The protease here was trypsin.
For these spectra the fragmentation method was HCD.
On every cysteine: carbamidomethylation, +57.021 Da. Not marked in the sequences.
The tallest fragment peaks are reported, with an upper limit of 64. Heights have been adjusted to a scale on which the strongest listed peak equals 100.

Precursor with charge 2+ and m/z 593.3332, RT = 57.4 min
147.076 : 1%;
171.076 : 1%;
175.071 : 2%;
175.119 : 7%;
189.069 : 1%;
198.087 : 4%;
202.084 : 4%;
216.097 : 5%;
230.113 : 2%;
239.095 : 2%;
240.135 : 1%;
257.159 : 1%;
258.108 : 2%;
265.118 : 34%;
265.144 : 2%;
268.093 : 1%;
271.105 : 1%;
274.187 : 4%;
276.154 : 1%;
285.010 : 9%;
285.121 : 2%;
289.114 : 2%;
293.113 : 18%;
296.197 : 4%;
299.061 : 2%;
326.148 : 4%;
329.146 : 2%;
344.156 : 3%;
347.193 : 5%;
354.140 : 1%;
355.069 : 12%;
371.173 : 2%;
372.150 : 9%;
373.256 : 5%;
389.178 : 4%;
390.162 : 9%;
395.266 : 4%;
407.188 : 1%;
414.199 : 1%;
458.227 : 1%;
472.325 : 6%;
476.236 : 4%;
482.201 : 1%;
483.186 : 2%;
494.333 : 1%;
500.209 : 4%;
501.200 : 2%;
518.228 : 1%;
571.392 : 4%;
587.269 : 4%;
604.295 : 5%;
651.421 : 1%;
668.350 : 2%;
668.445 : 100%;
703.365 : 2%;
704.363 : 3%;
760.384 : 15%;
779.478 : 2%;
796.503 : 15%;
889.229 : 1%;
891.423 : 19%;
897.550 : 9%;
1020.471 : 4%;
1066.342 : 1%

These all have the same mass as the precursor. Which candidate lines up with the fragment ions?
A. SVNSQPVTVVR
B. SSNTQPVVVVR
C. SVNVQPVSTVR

B, peptide SSNTQPVVVVR. Matched fragment ions of the b and y series: 3 for A, 11 for B and 2 for C.

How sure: firm
Peak annotations: 147.08 -> a2 | 175.07 -> b2 | 175.12 -> y1 | 198.09 -> int(NT-H2O) | 202.08 -> int(SN) | 216.10 -> int(NT) | 230.11 -> int(TQ) | 257.16 -> y2-NH3 | 271.11 -> b3-H2O | 274.19 -> y2 | 289.11 -> b3 | 296.20 -> int(PVV) | 326.15 -> int(NTQ-H2O) | 344.16 -> int(NTQ) | 372.15 -> b4-H2O | 373.26 -> y3 | 390.16 -> b4 | 395.27 -> int(PVVV) | 472.33 -> y4 | 494.33 -> int(PVVVV) | 500.21 -> b5-H2O | 571.39 -> y5 | 651.42 -> y6-NH3 | 668.45 -> y6 | 779.48 -> y7-NH3 | 796.50 -> y7 | 897.55 -> y8
Looks chimeric with: YEMGVQEAEK (2+, m/z 592.27): 276.15 -> y2 | 293.11 -> b2 | 347.19 -> y3 | 476.24 -> y4 | 604.30 -> y5 | 703.37 -> y6 | 760.38 -> y7 | 891.42 -> y8 | 1020.47 -> y9